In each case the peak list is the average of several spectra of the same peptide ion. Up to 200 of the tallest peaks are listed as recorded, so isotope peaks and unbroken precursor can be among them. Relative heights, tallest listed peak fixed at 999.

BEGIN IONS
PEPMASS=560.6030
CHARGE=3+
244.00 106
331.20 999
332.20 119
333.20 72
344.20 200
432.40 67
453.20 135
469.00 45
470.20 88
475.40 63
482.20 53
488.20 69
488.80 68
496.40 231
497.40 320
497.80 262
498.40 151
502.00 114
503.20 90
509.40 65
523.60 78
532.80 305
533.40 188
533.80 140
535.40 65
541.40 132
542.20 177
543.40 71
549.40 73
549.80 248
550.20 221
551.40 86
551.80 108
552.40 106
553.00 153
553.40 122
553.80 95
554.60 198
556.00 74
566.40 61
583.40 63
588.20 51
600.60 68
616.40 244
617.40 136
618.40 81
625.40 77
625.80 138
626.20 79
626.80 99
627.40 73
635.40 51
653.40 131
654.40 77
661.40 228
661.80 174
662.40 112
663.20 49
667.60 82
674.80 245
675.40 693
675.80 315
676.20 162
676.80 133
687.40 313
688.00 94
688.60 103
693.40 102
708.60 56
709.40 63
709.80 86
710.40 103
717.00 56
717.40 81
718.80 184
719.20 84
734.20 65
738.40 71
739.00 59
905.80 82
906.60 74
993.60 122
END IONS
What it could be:
#1 VFQQLAGDDM(+15.99)EVSPK: 99%
Chemical formula: C72H114N18O26S; Cleavages seen: 8 of 14; Residues the ladder does not order: V1-F2, Q4-L5, D8-E11, P14-K15
Explained peaks: y2 +PK = 244.00, y3 +S = 331.20, y8++ = 469.00, y9 +G = 993.60, y9++ = 497.40, y10++ +A = 532.80, y12++ +QL = 653.40, y13++ +Q = 717.40, b5 = 616.40, b6 +A = 687.40, b11++ = 625.80, b12++ +V = 675.40, b13++ +S = 718.80, y5-H2O = 541.40, b10-H2O++ = 552.40

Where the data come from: Biological source: Danio rerio. Peptide fragmentation: CID. Expect fragment mass errors of up to 0.5 m/z.